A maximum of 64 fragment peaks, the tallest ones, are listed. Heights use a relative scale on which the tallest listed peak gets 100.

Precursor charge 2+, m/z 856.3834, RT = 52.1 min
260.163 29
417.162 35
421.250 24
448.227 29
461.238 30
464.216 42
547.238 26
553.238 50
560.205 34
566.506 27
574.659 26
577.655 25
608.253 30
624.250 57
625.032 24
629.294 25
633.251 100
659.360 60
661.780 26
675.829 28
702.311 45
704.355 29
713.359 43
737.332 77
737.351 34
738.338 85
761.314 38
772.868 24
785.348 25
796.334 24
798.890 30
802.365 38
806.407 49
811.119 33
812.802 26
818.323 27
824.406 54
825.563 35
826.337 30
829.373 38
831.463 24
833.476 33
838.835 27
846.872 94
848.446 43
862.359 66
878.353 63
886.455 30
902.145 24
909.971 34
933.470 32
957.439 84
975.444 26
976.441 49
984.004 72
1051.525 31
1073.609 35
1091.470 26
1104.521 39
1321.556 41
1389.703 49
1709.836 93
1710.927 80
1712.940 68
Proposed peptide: SDLMGEQTILC[Carbamidomethyl]GM[Oxidation]LQ - 0.99
Chemical formula: C69H118N18O26S3; Error: -6.1 ppm; Share of listed intensity explained: 19%; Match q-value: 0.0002; Cleavage: one end was not made by the enzyme; Residues whose order the peaks leave open: S1-E6, G12-M13, L14-Q15
Ions assigned:
260.163 29 y_2+
417.162 35 ?
421.250 24 ?
448.227 29 ?
461.238 30 ?
464.216 42 y_4+
547.238 26 ?
553.238 50 ?
560.205 34 ?
566.506 27 ?
574.659 26 ?
577.655 25 ?
608.253 30 ?
624.250 57 y_5+
625.032 24 ?
629.294 25 ?
633.251 100 b_6+
659.360 60 ?
661.780 26 ?
675.829 28 ?
702.311 45 ?
704.355 29 ?
713.359 43 ?
737.332 77 y_6+
737.351 34 ?
738.338 85 ?
761.314 38 b_7+
772.868 24 ?
785.348 25 ?
796.334 24 ?
798.890 30 ?
802.365 38 ?
806.407 49 ?
811.119 33 ?
812.802 26 ?
818.323 27 ?
824.406 54 ?
825.563 35 ?
826.337 30 ?
829.373 38 ?
831.463 24 ?
833.476 33 ?
838.835 27 ?
846.872 94 ?
848.446 43 ?
862.359 66 b_8+
878.353 63 ?
886.455 30 ?
902.145 24 ?
909.971 34 ?
933.470 32 ?
957.439 84 b_9-H2O+
975.444 26 b_9+
976.441 49 ?
984.004 72 ?
1051.525 31 ?
1073.609 35 ?
1091.470 26 ?
1104.521 39 ?
1321.556 41 ?
1389.703 49 ?
1709.836 93 ?
1710.927 80 ?
1712.940 68 ?

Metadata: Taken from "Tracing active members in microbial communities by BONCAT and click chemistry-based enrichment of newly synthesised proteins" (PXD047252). The study's record names Saccharomyces cerevisiae and Escherichia coli str. K-12 substr. W3110. The sample: extract: newly synthesised protein eluate (amino acid-blocked streptavidin beads). Protease for the digest: trypsin. The measurements were made on Bruker Daltonics timsTOF series.